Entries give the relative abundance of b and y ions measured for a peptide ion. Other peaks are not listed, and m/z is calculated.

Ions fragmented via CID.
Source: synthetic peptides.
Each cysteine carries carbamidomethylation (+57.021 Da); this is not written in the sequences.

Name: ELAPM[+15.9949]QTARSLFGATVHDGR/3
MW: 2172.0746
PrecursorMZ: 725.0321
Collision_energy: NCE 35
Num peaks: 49
232.14 13 y2
243.13 5 b2
292.15 2 y5²⁺
314.17 10 b3
347.17 7 y3
378.19 4 y7²⁺
406.70 5 y8²⁺
411.22 3 b4
480.24 15 y9²⁺
484.23 28 y4
551.27 5 b10²⁺
558.26 2 b5
580.30 3 y11²⁺
583.29 17 y5
607.81 4 b11²⁺
658.35 19 y12²⁺
681.35 18 b12²⁺
684.34 18 y6
686.32 5 b6
693.87 22 y13²⁺
709.86 13 b13²⁺
744.39 13 y14²⁺
745.38 7 b14²⁺
755.38 11 y7
787.37 6 b7
795.90 8 b15²⁺
808.42 9 y15²⁺
812.40 35 y8
845.44 3 b16²⁺
858.40 1 b8
881.94 5 y16²⁺
913.96 9 b17²⁺
930.46 100 y17²⁺
959.47 33 y9
965.98 18 y18²⁺
971.48 37 b18²⁺
1014.50 3 b9
1022.52 3 y19²⁺
1072.55 2 y10
1101.54 2 b10
1159.59 1 y11
1214.62 4 b11
1315.69 1 y12
1361.69 2 b12
1418.71 1 b13
1487.77 1 y14
1489.75 1 b14
1590.79 1 b15
1689.86 1 b16

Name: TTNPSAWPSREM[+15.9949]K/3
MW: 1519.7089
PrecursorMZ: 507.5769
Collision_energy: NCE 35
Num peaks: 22
203.10 9 b2
212.10 1 y3²⁺
290.15 1 y4²⁺
294.15 1 y2
317.15 2 b3
333.67 1 y5²⁺
382.19 1 y6²⁺
414.20 1 b4
423.19 1 y3
475.23 1 y7²⁺
549.77 1 b10²⁺
554.27 2 y9²⁺
572.27 1 b6
579.29 1 y4
602.79 44 y10²⁺
614.29 1 b11²⁺
659.81 100 y11²⁺
666.32 1 y5
710.34 3 y12²⁺
758.35 1 b7
763.38 1 y6
949.46 1 y7

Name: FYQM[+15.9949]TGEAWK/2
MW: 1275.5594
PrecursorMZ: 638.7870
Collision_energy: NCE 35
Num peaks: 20
311.14 30 b2
333.19 26 y2
346.17 1 y6²⁺
404.23 35 y3
419.69 1 y7²⁺
439.20 20 b3
483.72 100 y8²⁺
533.27 15 y4
565.25 51 y9²⁺
586.23 22 b4
590.29 48 y5
687.28 12 b5
691.34 56 y6
744.30 4 b6
838.38 79 y7
873.34 13 b7
944.38 15 b8
966.43 100 y8
1129.50 8 y9
1130.46 37 b9

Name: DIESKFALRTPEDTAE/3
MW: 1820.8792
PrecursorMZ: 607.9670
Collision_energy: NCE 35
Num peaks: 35
219.10 2 y2
229.12 1 b2
287.15 1 b5²⁺
320.15 1 y3
358.16 1 b3
396.20 1 b7²⁺
435.17 1 y4
445.19 1 b4
452.74 1 b8²⁺
516.25 1 y9²⁺
530.79 5 b9²⁺
564.21 1 y5
573.29 1 b5
581.32 3 b10²⁺
625.31 1 y11²⁺
629.84 1 b11²⁺
661.27 1 y6
689.35 1 y12²⁺
694.36 3 b12²⁺
720.36 1 b6
732.87 1 y13²⁺
751.88 2 b13²⁺
762.32 2 y7
791.39 1 b7
797.39 7 y14²⁺
802.40 20 b14²⁺
837.92 100 b15²⁺
853.93 1 y15²⁺
904.48 1 b8
918.42 1 y8
1031.50 1 y9
1060.58 1 b9
1102.54 1 y10
1161.63 1 b10
1258.68 1 b11

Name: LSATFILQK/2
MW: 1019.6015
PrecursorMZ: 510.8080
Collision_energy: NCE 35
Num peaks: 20
147.11 4 y1
201.12 23 b2
251.17 1 y4²⁺
272.16 2 b3
275.17 7 y2
324.71 3 y5²⁺
373.21 13 b4
375.23 3 y6²⁺
388.26 22 y3
410.75 13 y7²⁺
454.27 12 y8²⁺
501.34 96 y4
520.28 4 b5
633.36 12 b6
648.41 48 y5
746.44 5 b7
749.46 47 y6
820.49 100 y7
874.50 14 b8
907.52 29 y8

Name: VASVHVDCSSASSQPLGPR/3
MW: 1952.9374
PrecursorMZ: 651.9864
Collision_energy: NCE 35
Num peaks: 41
258.14 4 b3
270.17 8 y5²⁺
272.17 7 y2
297.17 1 b6²⁺
329.19 17 y3
334.20 3 y6²⁺
357.21 2 b4
421.23 5 y8²⁺
442.28 7 y4
478.22 7 b9²⁺
494.27 8 b5
500.26 7 y10²⁺
521.73 10 b10²⁺
539.33 100 y5
557.25 23 b11²⁺
593.34 14 b6
600.77 15 b12²⁺
623.80 26 y12²⁺
644.29 9 b13²⁺
667.39 20 y6
681.31 5 y13²⁺
708.31 76 b14²⁺
708.37 76 b7
754.42 25 y7
799.37 6 y15²⁺
813.38 28 b16²⁺
841.45 43 y8
868.40 6 b8
890.42 5 b18²⁺
892.42 7 y17²⁺
912.49 12 y9
955.43 5 b9
999.52 3 y10
1042.46 6 b10
1086.55 1 y11
1113.50 6 b11
1200.53 2 b12
1246.58 1 y12
1287.56 1 b13
1361.61 1 y13
1415.62 2 b14

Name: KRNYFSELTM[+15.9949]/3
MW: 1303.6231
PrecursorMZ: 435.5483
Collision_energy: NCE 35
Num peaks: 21
143.11 1 b2²⁺
166.05 13 y1
200.13 1 b3²⁺
267.10 6 y2
281.66 1 b4²⁺
285.20 1 b2
355.19 2 b5²⁺
380.18 1 y3
399.25 1 b3
463.23 2 b7²⁺
509.23 1 y4
519.77 28 b8²⁺
570.30 100 b9²⁺
588.77 1 y9²⁺
596.26 1 y5
709.38 1 b5
743.33 1 y6
796.41 1 b6
925.45 1 b7
1020.43 1 y8
1038.54 1 b8

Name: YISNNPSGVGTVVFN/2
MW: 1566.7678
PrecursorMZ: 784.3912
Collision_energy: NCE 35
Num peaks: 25
277.15 4 b2
280.13 27 y2
364.19 2 b3
379.20 20 y3
478.23 8 b4
478.27 8 y4
579.31 7 y5
592.27 29 b5
636.34 100 y6
689.33 5 b6
735.40 25 y7
776.36 82 b7
792.43 4 y8
833.38 13 b8
879.46 2 y9
932.45 92 b9
976.51 54 y10
989.47 8 b10
1090.52 18 b11
1090.55 18 y11
1189.58 53 b12
1204.60 5 y12
1288.65 58 b13
1291.63 1 y13
1435.72 6 b14

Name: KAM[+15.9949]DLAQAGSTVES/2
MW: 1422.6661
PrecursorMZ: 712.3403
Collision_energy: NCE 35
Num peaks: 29
235.09 6 y2
334.16 3 y3
347.17 2 b3
387.69 1 b7²⁺
435.21 4 y4
451.72 2 b9²⁺
462.20 2 b4
495.24 1 b10²⁺
522.24 4 y5
545.76 6 b11²⁺
575.29 15 b5
579.26 12 y6
595.30 16 b12²⁺
646.32 32 b6
650.30 38 y7
659.82 100 b13²⁺
774.38 22 b7
778.36 14 y8
845.42 26 b8
849.39 12 y9
902.44 8 b9
962.48 3 y10
989.47 11 b10
1077.51 1 y11
1090.52 13 b11
1189.59 35 b12
1224.54 1 y12
1295.58 1 y13
1318.63 1 b13

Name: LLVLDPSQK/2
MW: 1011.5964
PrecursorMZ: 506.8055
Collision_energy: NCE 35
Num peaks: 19
147.11 1 y1
227.18 43 b2
230.13 1 y4²⁺
275.17 1 y2
326.24 25 b3
344.19 1 y6²⁺
362.20 1 y3
393.72 15 y7²⁺
439.33 12 b4
450.26 2 y8²⁺
459.26 22 y4
554.35 16 b5
574.28 29 y5
651.41 1 b6
687.37 49 y6
738.44 1 b7
786.44 100 y7
866.50 3 b8
899.52 2 y8

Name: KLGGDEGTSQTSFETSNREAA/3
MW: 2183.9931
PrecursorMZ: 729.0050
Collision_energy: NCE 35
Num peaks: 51
236.13 1 b5²⁺
242.19 1 b2
290.13 1 y3
299.21 2 b3
324.16 2 y6²⁺
329.16 2 b7²⁺
356.23 3 b4
374.68 3 y7²⁺
379.69 1 b8²⁺
423.20 2 b9²⁺
439.20 3 y8²⁺
446.24 6 y4
471.26 7 b5
487.23 4 b10²⁺
512.74 16 y9²⁺
537.76 12 b11²⁺
556.25 5 y10²⁺
560.28 8 y5
581.27 13 b12²⁺
600.30 14 b6
606.78 25 y11²⁺
647.31 30 y6
654.81 30 b13²⁺
657.32 14 b7
670.81 25 y12²⁺
714.32 22 y13²⁺
719.33 100 b14²⁺
748.36 32 y7
758.37 14 b8
769.85 19 b15²⁺
793.36 3 y15²⁺
813.37 8 b16²⁺
845.40 6 b9
857.88 3 y16²⁺
870.39 6 b17²⁺
877.40 32 y8
915.39 9 y17²⁺
948.44 25 b18²⁺
972.41 8 y19²⁺
973.46 10 b10
1012.96 78 b19²⁺
1024.47 21 y9
1028.96 9 y20²⁺
1048.48 20 b20²⁺
1074.51 6 b11
1111.50 9 y10
1161.54 9 b12
1212.55 7 y11
1308.61 3 b13
1340.61 1 y12
1437.65 1 b14

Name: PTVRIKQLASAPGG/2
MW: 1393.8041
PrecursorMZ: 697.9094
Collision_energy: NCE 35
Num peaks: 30
199.11 1 b2
230.11 35 y3
298.18 1 b3
301.15 6 y4
388.18 1 y5
412.26 1 b7²⁺
454.28 8 b4
459.22 3 y6
468.80 2 b8²⁺
471.27 2 y10²⁺
504.32 9 b9²⁺
547.84 11 b10²⁺
549.32 1 y11²⁺
567.36 7 b5
572.30 3 y7
583.36 54 b11²⁺
598.86 2 y12²⁺
631.88 8 b12²⁺
649.38 1 y13²⁺
660.39 10 b13²⁺
823.51 9 b7
828.46 2 y9
936.60 14 b8
941.54 1 y10
1007.64 23 b9
1094.67 10 b10
1097.64 1 y11
1165.71 100 b11
1196.71 1 y12
1297.76 1 y13

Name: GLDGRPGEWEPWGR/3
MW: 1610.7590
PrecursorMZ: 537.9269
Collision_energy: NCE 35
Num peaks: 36
171.11 6 b2
175.12 1 y1
232.14 2 y2
250.13 1 b5²⁺
258.14 14 y4²⁺
286.14 3 b3
322.66 1 y5²⁺
327.17 1 b7²⁺
343.16 1 b4
391.69 3 b8²⁺
415.70 4 y6²⁺
418.22 4 y3
480.22 1 y7²⁺
484.73 6 b9²⁺
499.26 5 b5
508.73 1 y8²⁺
515.27 47 y4
549.25 35 b10²⁺
557.26 7 y9²⁺
596.32 1 b6
597.78 2 b11²⁺
635.31 1 y10²⁺
644.32 5 y5
653.34 1 b7
663.82 12 y11²⁺
690.82 1 b12²⁺
719.33 1 b13²⁺
721.33 100 y12²⁺
777.88 1 y13²⁺
782.38 5 b8
830.39 2 y6
959.44 1 y7
968.46 2 b9
1016.46 1 y8
1097.50 5 b10
1113.51 1 y9